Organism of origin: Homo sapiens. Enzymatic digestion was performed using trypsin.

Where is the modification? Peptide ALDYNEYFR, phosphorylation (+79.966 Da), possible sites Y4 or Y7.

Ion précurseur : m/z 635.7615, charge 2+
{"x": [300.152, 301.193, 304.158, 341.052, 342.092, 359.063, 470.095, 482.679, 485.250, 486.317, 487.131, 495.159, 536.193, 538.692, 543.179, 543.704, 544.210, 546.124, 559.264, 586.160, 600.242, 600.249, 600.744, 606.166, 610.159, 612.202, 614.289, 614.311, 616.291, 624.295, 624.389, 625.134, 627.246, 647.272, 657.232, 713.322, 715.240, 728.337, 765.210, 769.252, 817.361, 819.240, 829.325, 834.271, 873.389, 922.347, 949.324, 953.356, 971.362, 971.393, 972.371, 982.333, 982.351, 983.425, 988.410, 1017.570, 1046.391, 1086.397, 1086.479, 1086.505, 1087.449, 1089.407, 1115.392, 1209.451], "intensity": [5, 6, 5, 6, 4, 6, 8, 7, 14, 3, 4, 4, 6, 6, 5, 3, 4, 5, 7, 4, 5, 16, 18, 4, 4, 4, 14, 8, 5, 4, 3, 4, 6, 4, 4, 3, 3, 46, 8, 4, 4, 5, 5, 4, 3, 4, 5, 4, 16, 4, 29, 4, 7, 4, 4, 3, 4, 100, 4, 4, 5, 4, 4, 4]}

Looking at y3 at 485.250, y4 at 614.289 and y5 at 728.337, the match is with Y4, not with Y7. The site is Y4: ALDY(+79.97)NEYFR.

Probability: 0.99
Fragment ions:
1086.397 → y7
728.337 → y5
971.362 → y6
485.250 → y3
614.289 → y4
359.063 → int(DY(+79.97))
627.246 → parent-NH3++
949.324 → b7
543.179 → b4
300.152 → b3
600.242 → y8++
544.210 → y7++ isotope
769.252 → b6-NH3
657.232 → b5
953.356 → y6-H2O
543.704 → y7++